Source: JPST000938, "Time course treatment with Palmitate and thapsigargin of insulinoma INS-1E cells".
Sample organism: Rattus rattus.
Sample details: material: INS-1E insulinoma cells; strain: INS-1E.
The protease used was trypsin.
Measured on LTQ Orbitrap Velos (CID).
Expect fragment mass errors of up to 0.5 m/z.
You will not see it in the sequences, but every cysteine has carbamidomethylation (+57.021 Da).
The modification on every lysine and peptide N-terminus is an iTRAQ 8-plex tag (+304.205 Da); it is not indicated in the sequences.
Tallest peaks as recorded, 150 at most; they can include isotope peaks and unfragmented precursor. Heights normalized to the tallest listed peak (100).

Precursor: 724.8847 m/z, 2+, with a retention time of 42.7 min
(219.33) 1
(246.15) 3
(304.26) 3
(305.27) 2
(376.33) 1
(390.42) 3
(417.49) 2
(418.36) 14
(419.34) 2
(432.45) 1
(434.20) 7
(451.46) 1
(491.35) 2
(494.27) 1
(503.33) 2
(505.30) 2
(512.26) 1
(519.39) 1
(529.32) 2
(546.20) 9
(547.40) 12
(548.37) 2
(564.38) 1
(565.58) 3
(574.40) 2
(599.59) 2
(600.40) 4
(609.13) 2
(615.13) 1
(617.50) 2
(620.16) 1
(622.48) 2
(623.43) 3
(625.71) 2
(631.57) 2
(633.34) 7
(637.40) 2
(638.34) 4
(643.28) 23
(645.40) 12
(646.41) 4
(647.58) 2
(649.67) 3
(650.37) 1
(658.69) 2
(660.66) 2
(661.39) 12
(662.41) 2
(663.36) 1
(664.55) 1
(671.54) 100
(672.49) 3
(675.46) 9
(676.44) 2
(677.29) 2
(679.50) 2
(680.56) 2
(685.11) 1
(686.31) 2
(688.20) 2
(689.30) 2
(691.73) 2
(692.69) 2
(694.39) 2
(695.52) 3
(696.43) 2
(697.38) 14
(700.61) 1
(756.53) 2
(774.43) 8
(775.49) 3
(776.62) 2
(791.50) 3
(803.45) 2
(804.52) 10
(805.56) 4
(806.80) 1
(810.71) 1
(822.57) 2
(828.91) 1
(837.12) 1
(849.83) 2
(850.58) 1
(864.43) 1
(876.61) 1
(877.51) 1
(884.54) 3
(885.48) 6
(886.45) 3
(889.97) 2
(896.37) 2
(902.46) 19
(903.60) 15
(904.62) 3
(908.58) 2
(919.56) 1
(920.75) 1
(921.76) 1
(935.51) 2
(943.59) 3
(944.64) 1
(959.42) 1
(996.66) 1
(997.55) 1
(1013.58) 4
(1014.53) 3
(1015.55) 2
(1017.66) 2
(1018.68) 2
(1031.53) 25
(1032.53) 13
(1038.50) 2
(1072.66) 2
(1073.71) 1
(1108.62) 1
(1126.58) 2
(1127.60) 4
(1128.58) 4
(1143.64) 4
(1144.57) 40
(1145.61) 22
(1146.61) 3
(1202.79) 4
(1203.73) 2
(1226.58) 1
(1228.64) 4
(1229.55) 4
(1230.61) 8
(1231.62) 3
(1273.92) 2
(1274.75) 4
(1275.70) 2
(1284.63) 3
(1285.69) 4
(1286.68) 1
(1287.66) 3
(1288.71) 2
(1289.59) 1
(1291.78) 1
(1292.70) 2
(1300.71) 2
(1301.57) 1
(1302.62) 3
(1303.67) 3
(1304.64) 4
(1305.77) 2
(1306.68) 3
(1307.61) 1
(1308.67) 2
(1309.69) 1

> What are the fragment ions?
y2 304.26, a1 390.42, b1 418.36, b1 isotope 419.34, y4 546.20, b2 547.40, b2 isotope 548.37, y5 645.40, y5 isotope 646.41, b3 675.46, b3 isotope 676.44, y6 774.43, y6 isotope 775.49, b4 804.52, b4 isotope 805.56, y7-H2O 884.54, y7 902.46, b5 903.60, b5 isotope 904.62, y8-H2O 1013.58, b6 1017.66, b6 isotope 1018.68, y8 1031.53, y8 isotope 1032.53, b7-H2O 1127.60, b8 1274.75, b8 isotope 1275.70

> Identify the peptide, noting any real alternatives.
LEQEVNQER 99%

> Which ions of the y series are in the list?
y2, y4, y5, y6, y7 and y8.

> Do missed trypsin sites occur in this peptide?
No missed sites.

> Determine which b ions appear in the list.
b1, b2, b3, b4, b5, b6 and b8.

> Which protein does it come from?
Breakpoint cluster region protein (Bcr, F1LXF1, Rattus norvegicus), residues 45 to 53.